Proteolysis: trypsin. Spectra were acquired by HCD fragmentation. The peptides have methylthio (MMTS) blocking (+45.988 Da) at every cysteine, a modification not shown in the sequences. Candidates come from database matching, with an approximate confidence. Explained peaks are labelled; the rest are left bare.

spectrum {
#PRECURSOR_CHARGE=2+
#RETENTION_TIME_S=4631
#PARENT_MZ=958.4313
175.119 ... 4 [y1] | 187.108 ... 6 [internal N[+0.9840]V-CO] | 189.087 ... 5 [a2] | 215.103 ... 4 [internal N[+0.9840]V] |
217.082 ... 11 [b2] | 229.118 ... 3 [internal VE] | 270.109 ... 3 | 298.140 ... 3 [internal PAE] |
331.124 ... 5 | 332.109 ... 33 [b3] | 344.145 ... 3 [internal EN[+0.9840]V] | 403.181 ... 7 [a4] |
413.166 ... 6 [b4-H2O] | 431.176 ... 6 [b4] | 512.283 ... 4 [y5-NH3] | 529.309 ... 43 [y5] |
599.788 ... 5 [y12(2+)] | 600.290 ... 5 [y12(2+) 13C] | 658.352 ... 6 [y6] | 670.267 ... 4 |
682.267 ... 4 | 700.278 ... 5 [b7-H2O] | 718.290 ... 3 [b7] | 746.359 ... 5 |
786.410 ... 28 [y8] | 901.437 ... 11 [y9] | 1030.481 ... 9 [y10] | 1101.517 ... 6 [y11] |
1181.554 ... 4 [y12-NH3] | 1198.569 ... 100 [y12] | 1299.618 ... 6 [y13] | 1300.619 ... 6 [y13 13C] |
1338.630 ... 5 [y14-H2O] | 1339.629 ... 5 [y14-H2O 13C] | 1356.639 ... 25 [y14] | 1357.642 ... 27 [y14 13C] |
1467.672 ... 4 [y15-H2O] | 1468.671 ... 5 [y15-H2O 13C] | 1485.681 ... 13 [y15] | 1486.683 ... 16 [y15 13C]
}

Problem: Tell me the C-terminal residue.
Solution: Arginine, written R.

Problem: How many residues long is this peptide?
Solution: 19 residues.

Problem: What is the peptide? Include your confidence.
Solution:
* SEN[+0.9840]VEGTPAEDGAEPGSLR: high

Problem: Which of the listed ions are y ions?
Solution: y1, y5, y6, y8, y9, y10, y11, y12, y13, y14 and y15.

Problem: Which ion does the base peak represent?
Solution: The m/z 1198.569 peak is y12, meaning the last 12 residues (PAEDGAEPGSLR), charge 1+.